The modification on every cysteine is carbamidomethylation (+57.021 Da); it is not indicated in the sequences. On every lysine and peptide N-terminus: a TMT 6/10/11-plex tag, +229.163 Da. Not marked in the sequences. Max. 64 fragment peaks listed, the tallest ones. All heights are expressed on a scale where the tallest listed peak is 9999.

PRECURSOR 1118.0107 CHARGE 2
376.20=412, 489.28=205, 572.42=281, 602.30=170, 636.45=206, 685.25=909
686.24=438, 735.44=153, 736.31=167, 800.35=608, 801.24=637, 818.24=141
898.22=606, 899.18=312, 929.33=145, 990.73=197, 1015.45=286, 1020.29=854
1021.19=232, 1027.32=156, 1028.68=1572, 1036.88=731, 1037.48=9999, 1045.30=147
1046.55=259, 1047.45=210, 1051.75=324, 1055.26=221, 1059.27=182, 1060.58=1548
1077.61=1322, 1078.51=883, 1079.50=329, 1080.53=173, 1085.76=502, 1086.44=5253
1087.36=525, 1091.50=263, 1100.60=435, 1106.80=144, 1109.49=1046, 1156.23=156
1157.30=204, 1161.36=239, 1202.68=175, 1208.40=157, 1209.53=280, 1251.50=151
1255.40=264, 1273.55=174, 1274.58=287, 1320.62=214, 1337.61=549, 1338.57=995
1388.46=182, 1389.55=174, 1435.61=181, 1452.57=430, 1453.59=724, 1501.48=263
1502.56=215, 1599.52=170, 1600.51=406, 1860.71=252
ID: none found
Measured neutral mass: 2234.007 Da

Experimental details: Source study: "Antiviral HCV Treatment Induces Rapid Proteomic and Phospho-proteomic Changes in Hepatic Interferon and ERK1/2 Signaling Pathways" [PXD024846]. Species sampled: Homo sapiens. Conditions of this sample: material: liver biopsy; clinical group: chronic hepatitis C virus infection; treatment: before and after direct-acting antiviral therapy mixed in TMT plex. The experiment used Orbitrap Fusion as its mass spectrometer. The fragment scans are low resolution (about ±0.5 m/z).